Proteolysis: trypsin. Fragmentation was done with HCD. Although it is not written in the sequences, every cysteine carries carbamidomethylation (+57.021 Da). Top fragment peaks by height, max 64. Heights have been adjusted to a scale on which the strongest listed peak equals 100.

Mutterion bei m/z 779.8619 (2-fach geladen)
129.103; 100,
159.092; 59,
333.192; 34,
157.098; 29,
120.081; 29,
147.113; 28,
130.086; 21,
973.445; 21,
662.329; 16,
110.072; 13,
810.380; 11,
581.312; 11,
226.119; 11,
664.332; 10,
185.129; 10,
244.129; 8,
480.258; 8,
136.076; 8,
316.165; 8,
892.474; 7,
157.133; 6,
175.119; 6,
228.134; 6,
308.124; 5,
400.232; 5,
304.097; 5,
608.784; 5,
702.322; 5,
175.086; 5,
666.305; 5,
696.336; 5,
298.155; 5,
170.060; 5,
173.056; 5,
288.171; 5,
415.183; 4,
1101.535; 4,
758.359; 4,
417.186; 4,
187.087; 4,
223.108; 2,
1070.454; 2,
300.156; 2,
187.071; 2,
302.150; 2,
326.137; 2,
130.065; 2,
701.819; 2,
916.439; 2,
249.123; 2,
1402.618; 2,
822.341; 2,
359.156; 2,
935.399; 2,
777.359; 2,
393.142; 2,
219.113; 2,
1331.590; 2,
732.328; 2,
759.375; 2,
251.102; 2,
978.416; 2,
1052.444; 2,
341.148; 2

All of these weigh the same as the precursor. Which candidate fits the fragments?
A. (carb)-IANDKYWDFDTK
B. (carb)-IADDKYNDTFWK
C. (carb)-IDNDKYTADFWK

(carb)-IADDKYNDTFWK, listed as B.

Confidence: firm
Fragment assignments:
- a1, 129.103
- immonium W, 159.092
- y2, 333.192
- b1, 157.098
- immonium F, 120.081
- y1, 147.113
- y1-NH3, 130.086
- y7, 973.445
- y6, 810.380
- y4, 581.312
- internal-DK, 244.129
- y3, 480.258
- immonium Y, 136.076
- y2-NH3, 316.165
- b2, 228.134
- y9^2+, 608.784
- y10^2+, 666.305
- y5, 696.336
- y8, 1101.535
- internal-AD, 187.071
- y11^2+, 701.819
- internal-TF, 249.123
- y11, 1402.618
- internal-DDK, 359.156
- internal-YND, 393.142
- y10, 1331.590
- b6-NH3, 732.328
- b8, 978.416